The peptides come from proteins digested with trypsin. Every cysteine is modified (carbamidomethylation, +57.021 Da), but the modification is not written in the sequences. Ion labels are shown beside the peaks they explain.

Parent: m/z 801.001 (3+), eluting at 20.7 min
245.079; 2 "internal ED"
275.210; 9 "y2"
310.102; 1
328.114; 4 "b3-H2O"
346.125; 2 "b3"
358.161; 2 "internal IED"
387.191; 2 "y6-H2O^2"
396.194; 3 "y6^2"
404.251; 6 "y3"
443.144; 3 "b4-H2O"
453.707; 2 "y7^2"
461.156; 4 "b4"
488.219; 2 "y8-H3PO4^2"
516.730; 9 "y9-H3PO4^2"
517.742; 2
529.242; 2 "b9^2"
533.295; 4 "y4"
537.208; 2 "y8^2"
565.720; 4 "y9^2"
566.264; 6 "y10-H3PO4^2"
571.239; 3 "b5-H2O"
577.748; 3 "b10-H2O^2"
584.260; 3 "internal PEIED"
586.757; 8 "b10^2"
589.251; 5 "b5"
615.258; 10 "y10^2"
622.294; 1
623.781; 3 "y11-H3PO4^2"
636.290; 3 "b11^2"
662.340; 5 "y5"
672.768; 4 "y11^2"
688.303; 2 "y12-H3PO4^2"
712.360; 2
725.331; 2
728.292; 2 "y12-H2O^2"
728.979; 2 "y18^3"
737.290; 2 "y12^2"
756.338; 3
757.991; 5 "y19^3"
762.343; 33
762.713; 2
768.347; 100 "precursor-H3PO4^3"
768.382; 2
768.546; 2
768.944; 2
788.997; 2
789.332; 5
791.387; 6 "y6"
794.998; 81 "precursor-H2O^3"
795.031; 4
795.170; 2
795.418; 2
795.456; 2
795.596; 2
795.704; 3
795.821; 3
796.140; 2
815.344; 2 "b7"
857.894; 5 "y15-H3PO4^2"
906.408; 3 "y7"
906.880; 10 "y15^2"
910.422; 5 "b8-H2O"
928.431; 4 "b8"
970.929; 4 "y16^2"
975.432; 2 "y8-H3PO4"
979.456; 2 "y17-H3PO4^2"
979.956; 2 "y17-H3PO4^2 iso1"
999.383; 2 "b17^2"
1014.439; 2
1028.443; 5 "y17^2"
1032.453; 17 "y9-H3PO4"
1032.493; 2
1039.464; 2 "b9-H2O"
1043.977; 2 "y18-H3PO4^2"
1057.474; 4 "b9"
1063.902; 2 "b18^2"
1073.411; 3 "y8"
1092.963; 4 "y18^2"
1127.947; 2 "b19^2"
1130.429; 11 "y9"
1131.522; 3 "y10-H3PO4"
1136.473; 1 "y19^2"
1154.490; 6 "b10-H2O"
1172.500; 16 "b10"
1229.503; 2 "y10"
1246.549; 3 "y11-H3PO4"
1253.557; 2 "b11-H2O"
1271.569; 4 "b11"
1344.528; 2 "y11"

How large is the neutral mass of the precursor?
Neutral mass: 2399.981 Da; formula: (m/z − 1.00728) × 3.

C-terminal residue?
Lysine, K.

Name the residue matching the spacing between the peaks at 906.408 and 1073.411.
The peaks are 167.003 apart, matching serine (S) with phosphorylation with residue mass 166.998.

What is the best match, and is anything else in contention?
- ESEDKPEIEDVGS[Phospho]DEEEEKK: very high, 99%